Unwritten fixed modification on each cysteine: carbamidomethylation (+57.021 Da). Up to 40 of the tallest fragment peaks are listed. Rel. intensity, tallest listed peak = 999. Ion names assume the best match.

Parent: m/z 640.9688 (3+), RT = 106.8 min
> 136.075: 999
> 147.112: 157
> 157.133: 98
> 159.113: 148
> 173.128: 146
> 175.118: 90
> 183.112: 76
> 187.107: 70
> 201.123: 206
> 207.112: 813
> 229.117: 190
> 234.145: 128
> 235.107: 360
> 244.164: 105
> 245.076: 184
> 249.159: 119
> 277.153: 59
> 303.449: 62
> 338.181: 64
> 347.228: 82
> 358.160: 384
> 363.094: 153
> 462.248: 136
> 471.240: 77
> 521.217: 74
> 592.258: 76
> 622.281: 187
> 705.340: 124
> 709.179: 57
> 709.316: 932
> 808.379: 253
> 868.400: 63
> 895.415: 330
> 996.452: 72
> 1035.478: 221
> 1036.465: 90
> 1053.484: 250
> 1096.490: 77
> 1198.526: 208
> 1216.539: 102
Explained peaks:
m/z 147.112: y1+ +K
m/z 234.145: y2+ +S
m/z 347.228: y3+ +L
m/z 462.248: y4+ +D
m/z 622.281: y5+ +C
m/z 709.316: y6+ +S
m/z 808.379: y7+ +V
m/z 895.415: y8+ +S
m/z 996.452: y9+ +T
m/z 1053.484: y10+ +G
m/z 1216.539: y11+ +Y
m/z 235.107: b2+ +AY
m/z 592.258: b5+ +LDE
m/z 705.340: b6+ +L
m/z 868.400: b7+ +Y
m/z 1035.478: y10-H2O+
m/z 1036.465: y10-NH3+
m/z 1198.526: y11-H2O+
m/z 207.112: a2+
m/z 159.113: int(SV-CO)
m/z 173.128: int(LS-CO)
m/z 183.112: int(LS-H2O)
m/z 187.107: int(SV)
m/z 201.123: int(LS)
m/z 229.117: int(LD)
m/z 245.076: int(DE)
m/z 249.159: int(YL-CO)
m/z 277.153: int(YL)
m/z 358.160: int(LDE)
m/z 363.094: int(SCD)
m/z 471.240: int(LDEL)
m/z 521.217: int(YLDE)
m/z 136.075: imm(Y)
First choice: AYLDELYGTSVSCDLSK 0.99
Modifications: only the fixed ones
Calculated monoisotopic mass: 1919.8823 Da
Mass error: +1.2 ppm
Cleavages seen: 13 of 16
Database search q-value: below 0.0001
Measured neutral mass: 1919.885 Da
Order taken from the database: A1-Y2, L3-E5

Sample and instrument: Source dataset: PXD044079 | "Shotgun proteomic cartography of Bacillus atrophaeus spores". Sample species: Bacillus atrophaeus ATCC 9372. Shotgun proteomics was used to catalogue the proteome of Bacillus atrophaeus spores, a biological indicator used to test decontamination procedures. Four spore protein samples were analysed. Experimental condition: strain: ATCC 9372; material: spores; extract: SDS-PAGE single band, trypsin digest. Enzymatic digestion was performed using trypsin. Instrument: Q Exactive HF.